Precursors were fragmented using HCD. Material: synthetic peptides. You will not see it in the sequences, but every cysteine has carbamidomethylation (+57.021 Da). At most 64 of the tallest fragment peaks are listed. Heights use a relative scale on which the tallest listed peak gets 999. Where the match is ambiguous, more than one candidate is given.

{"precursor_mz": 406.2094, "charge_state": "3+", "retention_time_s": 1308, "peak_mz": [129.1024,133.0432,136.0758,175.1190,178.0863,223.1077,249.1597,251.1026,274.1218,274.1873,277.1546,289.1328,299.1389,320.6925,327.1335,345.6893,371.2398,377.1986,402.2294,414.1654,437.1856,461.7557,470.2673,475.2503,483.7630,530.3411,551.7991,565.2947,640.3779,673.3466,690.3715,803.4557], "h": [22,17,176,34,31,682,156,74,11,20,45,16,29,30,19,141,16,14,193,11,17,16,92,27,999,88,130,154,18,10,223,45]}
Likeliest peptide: SYYLCKQVR (99%)
Mods: only the fixed ones
Chemical formula: C54H85N15O15S
Calculated monoisotopic mass: 1215.6070 Da
Bonds covered: 7 of 8
Precursor neutral mass: 1215.606 Da
Assignments: [(133.04, "imm C(cam)"), (136.08, "imm Y"), (175.12, "y1+"), (223.11, "a2+"), (249.16, "internal YL-CO"), (251.10, "b2+"), (274.12, "internal LC"), (274.19, "y2+"), (277.15, "internal YL"), (289.13, "internal CK"), (299.14, "internal YY-CO"), (327.13, "internal YY"), (345.69, "y5++"), (377.20, "y8+++"), (402.23, "y6++"), (414.17, "b3+"), (437.19, "internal YLC"), (475.25, "y7-NH3++"), (483.76, "y7++"), (530.34, "y4+"), (565.29, "y8++"), (673.35, "y5-NH3+"), (690.37, "y5+"), (803.46, "y6+")]